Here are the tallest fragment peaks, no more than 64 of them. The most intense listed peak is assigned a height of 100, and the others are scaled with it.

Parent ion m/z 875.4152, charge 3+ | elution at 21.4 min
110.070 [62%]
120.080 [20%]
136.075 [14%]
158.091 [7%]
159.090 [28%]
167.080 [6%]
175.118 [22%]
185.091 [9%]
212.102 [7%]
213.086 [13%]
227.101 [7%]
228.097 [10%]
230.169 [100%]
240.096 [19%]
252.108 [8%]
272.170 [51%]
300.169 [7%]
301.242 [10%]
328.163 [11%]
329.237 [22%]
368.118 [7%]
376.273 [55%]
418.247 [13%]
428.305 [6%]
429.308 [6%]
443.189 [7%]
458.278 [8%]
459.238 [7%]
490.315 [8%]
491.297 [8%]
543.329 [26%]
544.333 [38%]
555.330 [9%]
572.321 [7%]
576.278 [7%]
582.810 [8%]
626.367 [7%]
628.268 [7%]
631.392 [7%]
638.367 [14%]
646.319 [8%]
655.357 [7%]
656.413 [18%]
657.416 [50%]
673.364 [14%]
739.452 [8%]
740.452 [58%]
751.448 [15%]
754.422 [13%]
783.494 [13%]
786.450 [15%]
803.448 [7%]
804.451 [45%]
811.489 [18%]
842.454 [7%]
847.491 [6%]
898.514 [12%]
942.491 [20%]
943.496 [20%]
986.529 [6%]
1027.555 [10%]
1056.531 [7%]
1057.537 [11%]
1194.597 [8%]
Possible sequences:
1. (tmt)-VPEAQTGQASDYGLFLSDEDPR (highly likely, 90%)
Modified residues: a TMT 6/10/11-plex tag on the N-terminus
Mass error: -14.0 ppm
Intensity explained: 25%
Backbone bonds with an ion: 6 of 21
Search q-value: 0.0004
Precursor neutral mass: 2623.224 Da
Order taken from the database: P2-E3, T6-D20
Fragment assignments: 230.169 [cleaved tag]; 272.170 [y2]; 329.237 [b1]; 175.118 [y1]; 120.080 [F immonium]; 136.075 [Y immonium]; 754.422 [b5]; 301.242 [a1]; 555.330 [b3]; 158.091 [y1-NH3]; 626.367 [b4]

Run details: The protein sample was treated with trypsin for digestion. The fragments were produced by HCD.